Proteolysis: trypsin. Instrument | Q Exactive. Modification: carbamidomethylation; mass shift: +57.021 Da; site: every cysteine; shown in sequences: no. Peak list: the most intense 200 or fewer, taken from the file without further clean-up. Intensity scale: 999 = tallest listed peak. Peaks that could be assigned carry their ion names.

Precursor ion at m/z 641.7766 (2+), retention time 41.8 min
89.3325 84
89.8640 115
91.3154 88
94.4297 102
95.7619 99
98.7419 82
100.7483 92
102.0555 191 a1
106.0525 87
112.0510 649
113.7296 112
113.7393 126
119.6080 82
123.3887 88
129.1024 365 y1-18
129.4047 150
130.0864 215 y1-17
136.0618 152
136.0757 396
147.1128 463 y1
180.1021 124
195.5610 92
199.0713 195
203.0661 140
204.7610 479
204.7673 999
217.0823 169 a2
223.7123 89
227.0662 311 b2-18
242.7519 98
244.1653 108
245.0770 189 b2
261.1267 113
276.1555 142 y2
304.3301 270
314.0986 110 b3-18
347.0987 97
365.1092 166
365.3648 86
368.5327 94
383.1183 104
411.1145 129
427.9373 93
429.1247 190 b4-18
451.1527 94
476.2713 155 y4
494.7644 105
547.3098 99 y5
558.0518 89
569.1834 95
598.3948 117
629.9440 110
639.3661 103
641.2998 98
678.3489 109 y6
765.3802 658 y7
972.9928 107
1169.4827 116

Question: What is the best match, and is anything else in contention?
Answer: EDSDASMASLEK (0.99)

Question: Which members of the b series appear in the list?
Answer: b2.

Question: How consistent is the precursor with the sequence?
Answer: Calculated m/z 641.7770 implies an error of -0.6 ppm.